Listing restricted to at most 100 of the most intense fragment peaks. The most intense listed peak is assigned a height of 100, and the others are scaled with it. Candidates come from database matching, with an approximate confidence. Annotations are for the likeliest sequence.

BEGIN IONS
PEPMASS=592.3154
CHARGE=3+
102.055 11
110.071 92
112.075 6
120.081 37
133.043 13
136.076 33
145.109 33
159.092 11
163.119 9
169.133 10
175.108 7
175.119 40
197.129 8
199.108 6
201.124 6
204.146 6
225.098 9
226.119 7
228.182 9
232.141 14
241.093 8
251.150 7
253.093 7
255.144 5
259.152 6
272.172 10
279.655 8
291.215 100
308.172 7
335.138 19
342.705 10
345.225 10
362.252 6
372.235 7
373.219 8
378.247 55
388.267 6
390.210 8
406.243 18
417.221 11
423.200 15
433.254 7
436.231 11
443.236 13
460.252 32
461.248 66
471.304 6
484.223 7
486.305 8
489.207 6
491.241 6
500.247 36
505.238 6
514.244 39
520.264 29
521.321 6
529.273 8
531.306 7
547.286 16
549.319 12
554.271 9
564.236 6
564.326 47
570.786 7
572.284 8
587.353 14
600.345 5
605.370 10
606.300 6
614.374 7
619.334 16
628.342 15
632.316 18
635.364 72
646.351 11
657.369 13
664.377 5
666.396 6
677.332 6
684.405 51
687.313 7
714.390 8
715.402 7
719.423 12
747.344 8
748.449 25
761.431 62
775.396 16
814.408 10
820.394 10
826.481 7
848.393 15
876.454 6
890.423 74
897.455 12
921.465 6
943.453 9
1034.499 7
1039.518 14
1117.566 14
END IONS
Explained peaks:
  291.22 y1
  378.25 y2
  564.33 y3
  635.36 y4
  748.45 y5
  232.14 b1
  345.23 b2
  460.25 b3
  547.29 b4
  646.35 b5
  775.40 b6
  890.42 b7
  514.24 b8++
  570.79 b9++
  606.30 b10++
  529.27 b4-H2O
  628.34 b5-H2O
  505.24 b8-H2O++
  204.15 a1
  102.06 imm. E
  110.07 imm. H
  159.09 imm. W
  145.11 whole tag
ID: [iTRAQ4plex]-SIDSVEDHLAWSK[iTRAQ4plex] [90%]
Matched intensity: 42% | Cleavages seen: 12 of 12 | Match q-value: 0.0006 | Protein match: Peroxiredoxin-6 (Prdx6, O08709) | Protein positions: 72-84 | Taxon: Mus musculus | Cleavage: one end was not made by the enzyme | Residues whose order the peaks leave open: none

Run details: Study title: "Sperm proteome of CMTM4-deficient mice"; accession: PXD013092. Taxonomy: Mus musculus. The sample: material: sperm; itraq mix: Cmtm4 knockout and wild type. Digest: trypsin. Measurements were performed with Q Exactive as the instrument.